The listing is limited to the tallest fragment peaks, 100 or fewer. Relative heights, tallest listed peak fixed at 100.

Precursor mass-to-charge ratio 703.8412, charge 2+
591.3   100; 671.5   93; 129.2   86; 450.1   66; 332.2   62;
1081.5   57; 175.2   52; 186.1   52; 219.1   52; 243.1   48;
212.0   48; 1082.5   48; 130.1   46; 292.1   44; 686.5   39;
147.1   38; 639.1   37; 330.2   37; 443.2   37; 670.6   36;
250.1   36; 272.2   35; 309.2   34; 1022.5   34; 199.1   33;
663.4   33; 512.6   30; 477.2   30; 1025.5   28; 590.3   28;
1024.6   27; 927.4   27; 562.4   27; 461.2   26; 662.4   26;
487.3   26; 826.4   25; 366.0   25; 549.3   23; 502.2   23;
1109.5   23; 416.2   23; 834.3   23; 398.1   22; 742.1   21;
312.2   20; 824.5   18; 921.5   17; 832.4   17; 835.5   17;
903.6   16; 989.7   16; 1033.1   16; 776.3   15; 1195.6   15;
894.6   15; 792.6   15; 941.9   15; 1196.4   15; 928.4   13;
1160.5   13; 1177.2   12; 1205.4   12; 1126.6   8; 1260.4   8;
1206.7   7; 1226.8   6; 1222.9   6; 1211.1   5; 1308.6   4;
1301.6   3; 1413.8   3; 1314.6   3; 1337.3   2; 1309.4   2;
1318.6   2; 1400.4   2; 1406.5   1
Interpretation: NPNGPTYNVSICK
Conf.: very strong
Modified residues: none | Mass error: +1.3 ppm | Intensity explained: 29% | Bonds covered: 10 of 12 | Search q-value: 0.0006 | Measured neutral mass: 1405.668 Da | Stretches of unproven order: N1-P2, S10-I11
Peaks accounted for: 147.1 y1 | 250.1 y2 | 450.1 y4 | 549.3 y5 | 663.4 y6 | 332.2 y6 2+ | 826.4 y7 | 927.4 y8 | 1024.6 y9 | 512.6 y9 2+ | 1081.5 y10 | 1195.6 y11 | 212.0 b2 | 1260.4 b12 | 309.2 b3-NH3 | 366.0 b4-NH3 | 928.4 y8 isotope | 1082.5 y10 isotope

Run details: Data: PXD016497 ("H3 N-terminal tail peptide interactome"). The specimen is from Xenopus laevis. Sample conditions: material: egg extract; extract: biotinylated H3.3 N-terminal tail peptide pull-down, streptavidin beads. Proteolysis was carried out with trypsin. The measurements used Orbitrap Fusion as the mass spectrometer and HCD for fragmentation. Fragments were measured at unit resolution, so match them within 0.5 m/z.